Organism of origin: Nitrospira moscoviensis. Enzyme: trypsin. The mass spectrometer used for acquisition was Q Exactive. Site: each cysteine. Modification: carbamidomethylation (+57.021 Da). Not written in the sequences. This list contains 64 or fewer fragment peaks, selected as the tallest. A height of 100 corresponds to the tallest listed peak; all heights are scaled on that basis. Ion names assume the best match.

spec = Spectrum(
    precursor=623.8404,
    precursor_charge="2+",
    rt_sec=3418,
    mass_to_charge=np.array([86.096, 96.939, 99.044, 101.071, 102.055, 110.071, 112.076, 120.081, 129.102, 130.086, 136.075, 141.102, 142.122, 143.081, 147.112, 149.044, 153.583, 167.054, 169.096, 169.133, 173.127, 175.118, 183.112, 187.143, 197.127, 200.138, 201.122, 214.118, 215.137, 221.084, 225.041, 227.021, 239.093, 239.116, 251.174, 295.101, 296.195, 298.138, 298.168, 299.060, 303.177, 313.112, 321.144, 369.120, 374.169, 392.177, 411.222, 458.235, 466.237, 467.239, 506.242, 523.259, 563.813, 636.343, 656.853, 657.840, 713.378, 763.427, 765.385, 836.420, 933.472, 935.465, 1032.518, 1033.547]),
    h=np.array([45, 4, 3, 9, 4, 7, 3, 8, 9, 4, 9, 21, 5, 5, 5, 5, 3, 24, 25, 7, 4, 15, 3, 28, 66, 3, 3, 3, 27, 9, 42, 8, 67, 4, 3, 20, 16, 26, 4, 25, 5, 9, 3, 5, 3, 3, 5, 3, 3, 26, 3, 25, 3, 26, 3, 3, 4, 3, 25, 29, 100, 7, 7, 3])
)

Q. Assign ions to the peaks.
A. 175.118 (y1 +R), 303.177 (y3 +GA), 466.237 (y4 +Y), 523.259 (y5 +G), 636.343 (y6 +L), 765.385 (y7 +E), 836.420 (y8 +A), 933.472 (y9 +P), 467.239 (y9^2+), 215.137 (b2 +LT), 458.235 (y9-H2O^2+), 197.127 (b2-H2O), 296.195 (b3-H2O), 763.427 (b8-H2O), 187.143 (a2), 141.102 (PA-CO internal), 169.096 (PA internal), 173.127 (TV-CO internal), 183.112 (TV-H2O internal), 201.122 (TV internal), 298.138 (PAE internal), 411.222 (PAEL internal), 86.096 (imm L/I), 102.055 (imm E), 136.075 (imm Y)

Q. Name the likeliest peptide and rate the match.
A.
  LTVPAELGYGAR	near certain, 99%

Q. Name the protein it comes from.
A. Peptidyl-prolyl cis-trans isomerase (fbp, A0A0K2G7T4), residues 113 to 124.

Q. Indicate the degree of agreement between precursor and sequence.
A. The error is -4.4 ppm relative to the theoretical m/z of 623.8431.